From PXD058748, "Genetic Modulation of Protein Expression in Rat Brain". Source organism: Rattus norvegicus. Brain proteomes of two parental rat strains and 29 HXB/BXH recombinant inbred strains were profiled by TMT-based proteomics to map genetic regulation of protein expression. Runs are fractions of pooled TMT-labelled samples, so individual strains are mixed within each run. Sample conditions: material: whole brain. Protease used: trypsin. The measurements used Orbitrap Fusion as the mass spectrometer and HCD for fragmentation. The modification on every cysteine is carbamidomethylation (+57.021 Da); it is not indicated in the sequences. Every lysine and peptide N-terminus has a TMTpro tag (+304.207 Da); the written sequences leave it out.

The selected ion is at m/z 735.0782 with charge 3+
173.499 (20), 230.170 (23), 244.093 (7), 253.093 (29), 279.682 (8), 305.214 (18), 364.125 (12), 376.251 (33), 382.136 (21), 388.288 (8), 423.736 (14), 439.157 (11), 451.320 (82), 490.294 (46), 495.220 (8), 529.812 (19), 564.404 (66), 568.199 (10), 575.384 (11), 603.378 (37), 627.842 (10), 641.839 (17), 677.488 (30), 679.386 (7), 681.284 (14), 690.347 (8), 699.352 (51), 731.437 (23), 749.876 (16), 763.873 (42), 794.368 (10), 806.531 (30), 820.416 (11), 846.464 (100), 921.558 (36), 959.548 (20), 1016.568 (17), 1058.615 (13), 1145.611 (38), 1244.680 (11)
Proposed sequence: ANLQDIGEHDELLK
Estimated probability: 0.99
Mods: only the fixed ones; Elemental formula: C84[13C]14H161N21[15N]4O31; Monoisotopic mass: 2202.2141 Da; Precursor mass error: -0.6 ppm; Share of listed intensity explained: 87%; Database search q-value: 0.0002; Protein: Nitric oxide synthase 1 (Nos1, P29476); Residues: 189-202; Measured neutral mass: 2202.213 Da; Residues the ladder does not order: none
Annotated peaks: 846.46 = b5 | 451.32 = y1 | 564.40 = y2 | 699.35 = b10^2+ | 490.29 = b2 | 763.87 = b11^2+ | 1145.61 = b8 | 603.38 = b3 | 921.56 = y5 | 376.25 = b1 | 677.49 = y3 | 806.53 = y4 | 253.09 = internal HD | 731.44 = b4 | 382.14 = internal EHD | 959.55 = b6 | 529.81 = y6^2+ | 305.21 = cleaved tag | 641.84 = b9^2+ | 1016.57 = b7 | 1058.62 = y6 | 364.13 = internal EHD-H2O | 820.42 = b12^2+ | 439.16 = internal GEHD | 1244.68 = y8 | 575.38 = a3 | 495.22 = internal HDEL | 690.35 = b10-H2O^2+ | 679.39 = y9^2+ | 244.09 = internal QD